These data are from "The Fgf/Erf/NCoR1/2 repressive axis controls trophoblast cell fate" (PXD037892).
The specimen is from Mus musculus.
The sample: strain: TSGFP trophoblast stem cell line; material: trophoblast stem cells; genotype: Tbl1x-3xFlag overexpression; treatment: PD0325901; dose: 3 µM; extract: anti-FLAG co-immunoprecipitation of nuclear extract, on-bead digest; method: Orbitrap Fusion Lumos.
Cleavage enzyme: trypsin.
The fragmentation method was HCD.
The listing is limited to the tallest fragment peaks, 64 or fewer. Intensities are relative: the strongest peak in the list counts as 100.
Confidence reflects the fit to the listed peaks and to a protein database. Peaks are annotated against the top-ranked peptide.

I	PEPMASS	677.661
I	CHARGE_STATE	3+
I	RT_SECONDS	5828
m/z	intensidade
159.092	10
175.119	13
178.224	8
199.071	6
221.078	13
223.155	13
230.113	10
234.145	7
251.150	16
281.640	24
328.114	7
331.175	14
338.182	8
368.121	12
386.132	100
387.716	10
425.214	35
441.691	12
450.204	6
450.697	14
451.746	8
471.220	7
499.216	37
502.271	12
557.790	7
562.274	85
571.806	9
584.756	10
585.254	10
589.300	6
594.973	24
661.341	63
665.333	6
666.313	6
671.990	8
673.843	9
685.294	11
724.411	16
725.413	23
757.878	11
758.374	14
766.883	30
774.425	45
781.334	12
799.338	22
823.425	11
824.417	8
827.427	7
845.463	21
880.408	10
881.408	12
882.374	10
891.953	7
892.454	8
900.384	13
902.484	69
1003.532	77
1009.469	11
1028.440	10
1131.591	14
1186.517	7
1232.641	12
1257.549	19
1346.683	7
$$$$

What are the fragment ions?
- 175.12: y1 +R
- 338.18: y2 +Y
- 425.21: y3 +S
- 562.27: y4 +H
- 281.64: y4^2
- 661.34: y5 +V
- 331.18: y5^2
- 774.43: y6 +L
- 387.72: y6^2
- 845.46: y7 +A
- 902.48: y8 +G
- 451.75: y8^2
- 1003.53: y9 +T
- 502.27: y9^2
- 1131.59: y10 +Q
- 1232.64: y11 +T
- 1346.68: y12 +N
- 673.84: y12^2
- 766.88: y13^2 +W
- 823.43: y14^2 +I
- 891.95: y15^2 +H
- 594.97: y15^3
- 386.13: b3 +C(+45.99)VH
- 499.22: b4 +I
- 685.29: b5 +W
- 799.34: b6 +N
- 900.38: b7 +T
- 450.70: b7^2
- 1028.44: b8 +Q
- 1186.52: b10 +TG
- 1257.55: b11 +A
- 557.79: y10-17^2
- 665.33: y12-17^2
- 757.88: y13-18^2
- 758.37: y13-17^2
- 368.12: b3-18
- 781.33: b6-18
- 882.37: b7-18
- 441.69: b7-18^2
- 584.76: b10-18^2
- 221.08: a2
- 471.22: a4
- 671.99: precursor-17^3
- 223.16: int. HI-28
- 230.11: int. TQ
- 251.15: int. HI
- 159.09: Imm-W
- 585.25: b10-18^2 M+1
- 892.45: y15^2 M+1

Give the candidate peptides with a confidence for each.
C(+45.99)VHIWNTQTGALVHSYR
Estimated probability: 99%